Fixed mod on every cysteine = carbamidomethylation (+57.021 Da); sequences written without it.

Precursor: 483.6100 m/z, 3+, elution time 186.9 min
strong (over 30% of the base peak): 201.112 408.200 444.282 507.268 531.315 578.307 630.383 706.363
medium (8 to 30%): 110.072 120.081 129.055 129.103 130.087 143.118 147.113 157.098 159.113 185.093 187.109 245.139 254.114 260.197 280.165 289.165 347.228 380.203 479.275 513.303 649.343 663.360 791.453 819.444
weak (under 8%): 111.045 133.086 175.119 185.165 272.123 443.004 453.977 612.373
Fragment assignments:
ion	m/z
y1 +K	147.113
y2 +L	260.197
y3 +S	347.228
y4 +P	444.282
y5 +S	531.315
y6 +V	630.383
b1 +(+43.01)-L	157.098
b3 +NH	408.200
b4 +V	507.268
b5 +A	578.307
b6 +A	649.343
b7 +G	706.363
b8 +L	819.444
y1-NH3	130.087
y5-H2O	513.303
y6-H2O	612.373
b2-NH3	254.114
a1	129.103
a3	380.203
a4	479.275
a8	791.453
int VS-CO	159.113
int SP	185.093
int VS	187.109
int SPS	272.123
Imm-H	110.072
Best match: (+43.01)-LNHVAAGLVSPSLK
Assignment confidence: 90%
Elemental formula: C64H109N19O19
Theoretical neutral mass: 1447.8147 Da
Share of listed intensity explained: 79%
Protein match: Serine/arginine-rich splicing factor 11 (SRSF11, Q05519)
Protein's organism: Homo sapiens
Measured neutral mass: 1447.808 Da

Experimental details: Source organism: Homo sapiens. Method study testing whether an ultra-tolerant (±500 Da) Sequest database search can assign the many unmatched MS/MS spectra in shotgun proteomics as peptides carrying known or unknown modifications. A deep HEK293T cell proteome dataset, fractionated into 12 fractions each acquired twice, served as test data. The sample: strain: HEK293T; material: cells; method: Q Exactive, data-dependent MS/MS. Enzyme used for proteolysis: trypsin. Fragmentation technique: HCD.